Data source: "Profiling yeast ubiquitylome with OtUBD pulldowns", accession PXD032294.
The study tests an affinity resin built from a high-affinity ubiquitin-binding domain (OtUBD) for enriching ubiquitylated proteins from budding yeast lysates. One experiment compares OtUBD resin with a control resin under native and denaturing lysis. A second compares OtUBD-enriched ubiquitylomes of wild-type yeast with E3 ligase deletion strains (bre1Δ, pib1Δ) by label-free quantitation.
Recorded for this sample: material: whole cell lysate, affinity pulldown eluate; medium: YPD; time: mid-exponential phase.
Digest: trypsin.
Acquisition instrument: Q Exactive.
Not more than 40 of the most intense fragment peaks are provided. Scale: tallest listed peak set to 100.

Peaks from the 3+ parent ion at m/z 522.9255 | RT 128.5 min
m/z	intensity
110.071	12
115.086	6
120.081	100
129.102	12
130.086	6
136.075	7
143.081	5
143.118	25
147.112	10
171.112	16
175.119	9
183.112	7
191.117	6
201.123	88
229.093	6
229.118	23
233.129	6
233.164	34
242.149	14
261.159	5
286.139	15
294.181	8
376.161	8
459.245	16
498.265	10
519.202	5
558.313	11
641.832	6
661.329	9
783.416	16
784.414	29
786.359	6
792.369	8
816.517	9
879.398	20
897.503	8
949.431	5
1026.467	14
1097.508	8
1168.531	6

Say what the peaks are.
y_1 +K 147.112; y_4 +HVD 498.265; y_5 +Y 661.329; y_6 +M 792.369; y_7 +S 879.398; y_8 +F 1026.467; y_9 +A 1097.508; y_10 +A 1168.531; b_2 +DL 229.118; b_3 +G 286.139; y_1-H2O 129.102; y_1-NH3 130.086; a_2 201.123; int. AA-CO 115.086; int. AA 143.081; int. LG-CO 143.118; int. LG 171.112; int. GIA 242.149; int. SMYH 519.202; H immonium 110.071; F immonium 120.081; Y immonium 136.075

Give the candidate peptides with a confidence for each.
DLGIAAFSMYHVDK (99%)

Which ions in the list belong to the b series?
b2 and b3.

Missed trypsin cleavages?
Count: 0.

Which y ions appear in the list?
y1, y4, y5, y6, y7, y8, y9 and y10.